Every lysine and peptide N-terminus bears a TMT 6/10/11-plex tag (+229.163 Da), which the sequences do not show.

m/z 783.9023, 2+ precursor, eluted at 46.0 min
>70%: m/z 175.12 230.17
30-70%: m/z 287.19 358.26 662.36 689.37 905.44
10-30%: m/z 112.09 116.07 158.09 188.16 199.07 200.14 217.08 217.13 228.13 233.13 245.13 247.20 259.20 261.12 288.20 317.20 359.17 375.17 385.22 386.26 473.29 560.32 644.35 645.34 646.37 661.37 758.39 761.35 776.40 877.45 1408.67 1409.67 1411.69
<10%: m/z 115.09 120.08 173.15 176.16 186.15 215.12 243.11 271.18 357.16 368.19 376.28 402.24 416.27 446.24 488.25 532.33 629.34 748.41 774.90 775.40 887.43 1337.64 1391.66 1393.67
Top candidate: GVSSESEP[Oxidation]FNLR, favoured, 75%
Neutral mass: 1565.790 Da
Matched peaks: 175.12 [y1 +R], 288.20 [y2 +L], 402.24 [y3 +N], 662.36 [y5 +P[Oxidation]F], 287.19 [b1 +G], 386.26 [b2 +V], 473.29 [b3 +S], 560.32 [b4 +S], 689.37 [b5 +E], 776.40 [b6 +S], 905.44 [b7 +E], 158.09 [y1-NH3], 271.18 [y2-NH3], 385.22 [y3-NH3], 645.34 [y5-NH3], 758.39 [b6-H2O], 887.43 [b7-H2O], 259.20 [a1], 358.26 [a2], 532.33 [a4], 661.37 [a5], 748.41 [a6], 877.45 [a7], 774.90 [p-H2O^2], 199.07 [internal-SE-H2O], 200.14 [internal-NL-CO], 217.08 [internal-SE], 228.13 [internal-NL], 233.13 [internal-P[Oxidation]F-CO], 261.12 [internal-P[Oxidation]F], 375.17 [internal-P[Oxidation]FN], 488.25 [internal-P[Oxidation]FNL], 112.09 [R-NH3 immonium], 120.08 [F immonium], 230.17 [intact tag], 775.40 [p-H2O^2 13C]

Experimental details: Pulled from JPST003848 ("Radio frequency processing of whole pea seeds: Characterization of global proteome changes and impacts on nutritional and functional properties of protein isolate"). The biological material was derived from Lathyrus oleraceus subsp. oleraceus. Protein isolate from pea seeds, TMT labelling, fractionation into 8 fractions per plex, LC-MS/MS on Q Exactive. The sample: material: seed protein isolate. Proteins were digested with trypsin. Spectra were recorded on Q Exactive using HCD fragmentation.